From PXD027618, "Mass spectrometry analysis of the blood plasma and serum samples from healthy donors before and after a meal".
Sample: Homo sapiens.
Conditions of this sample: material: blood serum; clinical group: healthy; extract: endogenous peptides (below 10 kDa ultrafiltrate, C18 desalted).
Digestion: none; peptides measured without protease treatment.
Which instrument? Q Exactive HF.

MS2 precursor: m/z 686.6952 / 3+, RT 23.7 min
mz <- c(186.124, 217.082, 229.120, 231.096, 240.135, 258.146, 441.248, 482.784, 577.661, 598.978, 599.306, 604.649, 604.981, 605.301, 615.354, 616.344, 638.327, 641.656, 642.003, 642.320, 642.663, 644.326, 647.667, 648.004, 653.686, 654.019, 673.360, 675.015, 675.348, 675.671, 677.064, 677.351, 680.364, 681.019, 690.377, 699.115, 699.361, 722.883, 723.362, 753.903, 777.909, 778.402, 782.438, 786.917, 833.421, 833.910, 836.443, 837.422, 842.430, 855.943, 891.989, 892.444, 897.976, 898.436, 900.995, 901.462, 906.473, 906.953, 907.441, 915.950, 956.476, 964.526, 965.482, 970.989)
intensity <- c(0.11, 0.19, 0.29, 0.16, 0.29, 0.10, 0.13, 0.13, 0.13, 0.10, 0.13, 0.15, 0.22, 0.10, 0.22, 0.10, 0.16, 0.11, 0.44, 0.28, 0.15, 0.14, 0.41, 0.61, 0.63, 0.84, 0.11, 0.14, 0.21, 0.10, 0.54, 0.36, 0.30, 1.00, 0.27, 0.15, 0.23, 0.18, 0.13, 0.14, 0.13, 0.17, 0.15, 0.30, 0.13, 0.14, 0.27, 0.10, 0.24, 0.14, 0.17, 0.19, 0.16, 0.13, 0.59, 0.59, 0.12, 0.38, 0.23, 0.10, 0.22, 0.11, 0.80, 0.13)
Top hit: KEEVKSFMDRKKGFTEV - 99%
Modified residues: none; Theoretical neutral mass: 2057.0616 Da; Precursor error: +1.1 ppm; Backbone bonds with an ion: 10 of 16; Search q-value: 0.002; Species: Homo sapiens; Residues the ladder does not order: K5-D9, R10-K11, G13-F14
Interpreted peaks: 680.364 -> y6 | 482.784 -> y8^2+ | 786.917 -> y13^2+ | 836.443 -> y14^2+ | 965.482 -> y16^2+ | 258.146 -> b2 | 753.903 -> b12^2+ | 855.943 -> b14^2+ | 906.473 -> b15^2+ | 970.989 -> b16^2+ | 229.120 -> y2-18 | 777.909 -> y13-18^2+ | 778.402 -> y13-17^2+ | 892.444 -> y15-17^2+ | 956.476 -> y16-18^2+ | 240.135 -> b2-18 | 897.976 -> b15-17^2+ | 681.019 -> precursor-17^3+